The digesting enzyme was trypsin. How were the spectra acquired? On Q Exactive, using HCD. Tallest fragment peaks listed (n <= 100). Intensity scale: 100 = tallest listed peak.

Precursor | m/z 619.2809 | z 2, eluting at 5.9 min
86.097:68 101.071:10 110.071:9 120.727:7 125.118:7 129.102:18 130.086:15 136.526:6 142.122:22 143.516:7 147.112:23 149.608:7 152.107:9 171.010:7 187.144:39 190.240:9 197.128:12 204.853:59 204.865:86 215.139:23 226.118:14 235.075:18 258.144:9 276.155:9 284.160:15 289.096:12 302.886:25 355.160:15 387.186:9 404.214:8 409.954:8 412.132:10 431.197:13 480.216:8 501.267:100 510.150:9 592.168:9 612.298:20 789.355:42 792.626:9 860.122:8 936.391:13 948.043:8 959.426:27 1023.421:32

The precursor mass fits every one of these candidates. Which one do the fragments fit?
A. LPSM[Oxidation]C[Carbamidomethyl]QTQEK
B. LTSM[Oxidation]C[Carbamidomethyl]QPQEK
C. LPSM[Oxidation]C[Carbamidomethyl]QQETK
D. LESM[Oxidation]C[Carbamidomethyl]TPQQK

(B)
The b and y ion matches total 3 for A, 8 for B, 1 for C and 1 for D.

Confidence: very high
Marked peaks: 86.10 = imm. L/I; 101.07 = imm. Q; 129.10 = y1-18; 130.09 = y1-17; 147.11 = y1; 187.14 = a2; 197.13 = b2-18; 215.14 = b2; 226.12 = int QP; 235.08 = int SM[Oxidation]; 258.14 = y2-18; 276.16 = y2; 284.16 = b3-18; 289.10 = int C[Carbamidomethyl]Q; 355.16 = int PQE; 387.19 = y3-17; 404.21 = y3; 431.20 = b4-18; 501.27 = y4; 612.30 = y5-17; 789.36 = y6; 936.39 = y7; 959.43 = y8-64; 1023.42 = y8